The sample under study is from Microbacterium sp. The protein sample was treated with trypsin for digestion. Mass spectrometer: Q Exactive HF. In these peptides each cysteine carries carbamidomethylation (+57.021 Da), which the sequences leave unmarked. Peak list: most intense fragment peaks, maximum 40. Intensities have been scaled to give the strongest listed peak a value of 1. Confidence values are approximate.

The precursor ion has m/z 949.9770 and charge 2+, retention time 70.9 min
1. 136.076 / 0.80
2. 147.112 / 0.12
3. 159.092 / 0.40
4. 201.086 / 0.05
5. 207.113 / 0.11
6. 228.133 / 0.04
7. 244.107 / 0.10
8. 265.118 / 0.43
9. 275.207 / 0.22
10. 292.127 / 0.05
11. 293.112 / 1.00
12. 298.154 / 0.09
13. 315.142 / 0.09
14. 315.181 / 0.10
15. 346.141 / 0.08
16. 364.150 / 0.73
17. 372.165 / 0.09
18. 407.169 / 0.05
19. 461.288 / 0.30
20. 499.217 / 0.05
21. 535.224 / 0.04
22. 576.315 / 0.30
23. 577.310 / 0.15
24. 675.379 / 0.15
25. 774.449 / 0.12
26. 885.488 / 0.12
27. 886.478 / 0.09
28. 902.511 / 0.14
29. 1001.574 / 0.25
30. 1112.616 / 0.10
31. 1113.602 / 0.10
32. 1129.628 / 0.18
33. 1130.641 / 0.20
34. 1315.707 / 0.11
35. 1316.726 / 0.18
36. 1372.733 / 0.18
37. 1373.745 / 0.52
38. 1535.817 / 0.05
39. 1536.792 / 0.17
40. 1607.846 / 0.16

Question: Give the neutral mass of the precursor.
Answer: That works out to 1897.939 Da: (m/z − 1.00728) × 2.

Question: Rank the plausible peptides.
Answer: {"YEAYGWQVQVVDWKK": "99%"}

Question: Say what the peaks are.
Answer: 147.112 [y(1)] | 275.207 [y(2)] | 461.288 [y(3)] | 576.315 [y(4)] | 675.379 [y(5)] | 774.449 [y(6)] | 902.511 [y(7)] | 1001.574 [y(8)] | 1129.628 [y(9)] | 1315.707 [y(10)] | 1372.733 [y(11)] | 293.112 [b(2)] | 364.150 [b(3)] | 885.488 [y(7)-NH3] | 1112.616 [y(9)-NH3] | 346.141 [b(3)-H2O] | 265.118 [a(2)] | 201.086 [internal EA] | 228.133 [internal QV] | 244.107 [internal GW] | 292.127 [internal AYG] | 315.142 [internal WQ] | 315.181 [internal WK] | 372.165 [internal GWQ] | 407.169 [internal YGW] | 535.224 [internal YGWQ] | 136.076 [imm Y] | 159.092 [imm W] | 1130.641 [y(9) 13C]

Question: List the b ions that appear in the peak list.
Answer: b2 and b3.

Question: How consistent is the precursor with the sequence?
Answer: Calculation gives m/z 949.9754, hence an error of +1.7 ppm.

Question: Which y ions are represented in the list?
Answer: y1, y2, y3, y4, y5, y6, y7, y8, y9, y10 and y11.